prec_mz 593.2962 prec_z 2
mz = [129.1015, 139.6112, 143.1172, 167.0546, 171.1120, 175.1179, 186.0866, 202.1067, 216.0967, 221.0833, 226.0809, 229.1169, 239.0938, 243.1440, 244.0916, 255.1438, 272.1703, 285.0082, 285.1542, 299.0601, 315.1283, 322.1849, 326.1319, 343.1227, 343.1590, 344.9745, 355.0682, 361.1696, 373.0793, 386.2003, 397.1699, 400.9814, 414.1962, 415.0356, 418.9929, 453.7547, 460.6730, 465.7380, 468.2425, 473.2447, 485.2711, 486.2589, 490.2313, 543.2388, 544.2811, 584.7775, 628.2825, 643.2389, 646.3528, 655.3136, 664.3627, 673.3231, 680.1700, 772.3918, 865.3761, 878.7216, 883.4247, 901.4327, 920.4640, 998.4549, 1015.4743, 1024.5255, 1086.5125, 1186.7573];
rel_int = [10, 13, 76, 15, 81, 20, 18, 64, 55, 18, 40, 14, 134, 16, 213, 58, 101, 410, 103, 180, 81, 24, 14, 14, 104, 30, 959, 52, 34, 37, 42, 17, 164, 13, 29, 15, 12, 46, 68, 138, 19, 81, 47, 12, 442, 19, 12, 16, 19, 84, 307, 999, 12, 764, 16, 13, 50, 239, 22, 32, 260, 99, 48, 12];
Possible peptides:
#1 VANEVEASNPR (prob. 0.99)
PTMs: none
Backbone bonds with an ion: 9 of 10
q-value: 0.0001
Measured neutral mass: 1184.578 Da
Residues whose order the peaks leave open: S8-N9
Interpreted peaks:
| m/z | ion |
|---|---|
| 175.1179 | y1 |
| 272.1703 | y2 |
| 473.2447 | y4 |
| 544.2811 | y5 |
| 673.3231 | y6 |
| 772.3918 | y7 |
| 901.4327 | y8 |
| 1015.4743 | y9 |
| 1086.5125 | y10 |
| 171.1120 | b2 |
| 285.1542 | b3 |
| 414.1962 | b4 |
| 255.1438 | y2-NH3 |
| 655.3136 | y6-H2O |
| 883.4247 | y8-H2O |
| 998.4549 | y9-NH3 |
| 397.1699 | b4-NH3 |
| 143.1172 | a2 |
| 386.2003 | a4 |
| 584.7775 | parent-NH3++ |
| 186.0866 | AN internal |
| 216.0967 | NE-CO internal |
| 226.0809 | NE-H2O internal |
| 229.1169 | EV internal |
| 244.0916 | NE internal |
| 315.1283 | ANE internal |
| 343.1590 | NEV internal |

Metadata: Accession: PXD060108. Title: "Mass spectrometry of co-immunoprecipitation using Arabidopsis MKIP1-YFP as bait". The material is from Arabidopsis thaliana. Sample conditions: strain: Col-0; extract: anti-YFP co-immunoprecipitate. Cleaved with trypsin. The measurements were made on Q Exactive. Multiply charged fragments may be listed at their singly charged m/z, since the data were charge-deconvoluted.